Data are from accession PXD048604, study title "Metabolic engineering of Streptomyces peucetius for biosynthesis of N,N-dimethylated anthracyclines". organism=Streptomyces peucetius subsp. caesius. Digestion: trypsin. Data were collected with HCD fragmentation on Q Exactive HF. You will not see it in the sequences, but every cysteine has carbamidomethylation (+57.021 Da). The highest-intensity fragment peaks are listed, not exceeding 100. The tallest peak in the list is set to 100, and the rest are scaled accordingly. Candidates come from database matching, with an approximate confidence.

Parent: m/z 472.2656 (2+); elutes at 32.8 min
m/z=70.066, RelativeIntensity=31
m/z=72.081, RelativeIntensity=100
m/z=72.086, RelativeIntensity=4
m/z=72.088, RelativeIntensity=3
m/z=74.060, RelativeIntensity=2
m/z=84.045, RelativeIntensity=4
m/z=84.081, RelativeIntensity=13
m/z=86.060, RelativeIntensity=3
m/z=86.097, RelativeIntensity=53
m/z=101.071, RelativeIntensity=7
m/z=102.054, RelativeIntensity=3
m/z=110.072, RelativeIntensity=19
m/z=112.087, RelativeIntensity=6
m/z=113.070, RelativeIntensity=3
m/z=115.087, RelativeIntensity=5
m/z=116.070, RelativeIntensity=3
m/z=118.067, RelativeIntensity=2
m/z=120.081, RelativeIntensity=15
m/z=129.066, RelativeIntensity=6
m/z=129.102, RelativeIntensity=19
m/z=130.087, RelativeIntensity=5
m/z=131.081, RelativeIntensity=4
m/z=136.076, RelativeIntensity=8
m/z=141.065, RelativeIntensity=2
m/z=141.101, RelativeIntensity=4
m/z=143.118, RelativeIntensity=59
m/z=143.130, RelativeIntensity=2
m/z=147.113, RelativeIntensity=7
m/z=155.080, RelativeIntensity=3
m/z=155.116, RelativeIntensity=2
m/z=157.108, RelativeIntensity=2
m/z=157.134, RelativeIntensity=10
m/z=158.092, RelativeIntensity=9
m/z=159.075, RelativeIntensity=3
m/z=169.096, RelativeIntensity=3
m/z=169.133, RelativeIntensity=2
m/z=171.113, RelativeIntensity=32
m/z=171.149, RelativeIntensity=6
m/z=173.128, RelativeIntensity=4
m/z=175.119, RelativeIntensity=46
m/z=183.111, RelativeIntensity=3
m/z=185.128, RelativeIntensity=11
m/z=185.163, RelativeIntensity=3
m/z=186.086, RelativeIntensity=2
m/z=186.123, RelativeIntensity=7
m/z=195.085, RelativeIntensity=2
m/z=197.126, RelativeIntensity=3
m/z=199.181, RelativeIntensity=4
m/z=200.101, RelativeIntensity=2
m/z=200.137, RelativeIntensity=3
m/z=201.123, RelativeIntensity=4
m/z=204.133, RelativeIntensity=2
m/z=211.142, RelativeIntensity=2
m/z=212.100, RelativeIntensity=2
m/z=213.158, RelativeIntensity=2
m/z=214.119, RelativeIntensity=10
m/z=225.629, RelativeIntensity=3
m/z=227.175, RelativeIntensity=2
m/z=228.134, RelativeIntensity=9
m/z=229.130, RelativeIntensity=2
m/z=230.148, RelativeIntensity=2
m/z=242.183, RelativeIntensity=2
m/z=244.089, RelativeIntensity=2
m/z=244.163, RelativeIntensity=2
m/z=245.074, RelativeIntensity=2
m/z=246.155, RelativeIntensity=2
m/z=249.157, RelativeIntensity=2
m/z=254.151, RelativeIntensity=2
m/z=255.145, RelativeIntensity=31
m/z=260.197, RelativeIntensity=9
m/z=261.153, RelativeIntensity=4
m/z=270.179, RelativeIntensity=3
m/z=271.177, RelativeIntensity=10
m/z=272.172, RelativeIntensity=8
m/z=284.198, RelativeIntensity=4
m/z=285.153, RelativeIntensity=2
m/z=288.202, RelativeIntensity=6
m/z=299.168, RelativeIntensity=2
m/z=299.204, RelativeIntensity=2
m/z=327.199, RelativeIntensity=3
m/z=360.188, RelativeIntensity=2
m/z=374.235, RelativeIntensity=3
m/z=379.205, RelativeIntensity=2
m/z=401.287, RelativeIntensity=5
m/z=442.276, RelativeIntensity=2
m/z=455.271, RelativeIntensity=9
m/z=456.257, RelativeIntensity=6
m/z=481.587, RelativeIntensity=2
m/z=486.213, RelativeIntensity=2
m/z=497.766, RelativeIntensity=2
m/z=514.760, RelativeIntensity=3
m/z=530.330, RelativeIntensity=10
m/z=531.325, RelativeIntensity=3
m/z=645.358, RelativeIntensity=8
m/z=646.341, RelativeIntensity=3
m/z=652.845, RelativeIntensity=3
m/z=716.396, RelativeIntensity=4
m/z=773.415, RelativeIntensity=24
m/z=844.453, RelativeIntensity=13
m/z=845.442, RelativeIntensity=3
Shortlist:
* VAGADELIR - 99%
Modified residues: none
Molecular formula: C40H70N12O14
Calculated monoisotopic mass: 942.5134 Da
Error: +3.4 ppm
Neutral mass: 942.517 Da
Stretches of unproven order: none
Assigned peaks: 175.119 y1, 288.202 y2, 401.287 y3, 530.330 y4, 645.358 y5, 716.396 y6, 773.415 y7, 844.453 y8, 171.113 b2, 228.134 b3, 299.168 b4, 157.108 y1-H2O, 158.092 y1-NH3, 271.177 y2-NH3, 143.118 a2, 200.137 a3, 101.071 internal-AG-CO, 129.066 internal-AG, 199.181 internal-LI-CO, 227.175 internal-LI, 72.081 immonium V, 84.045 immonium E-H2O, 86.097 immonium L/I, 102.054 immonium E, 112.087 immonium R-NH3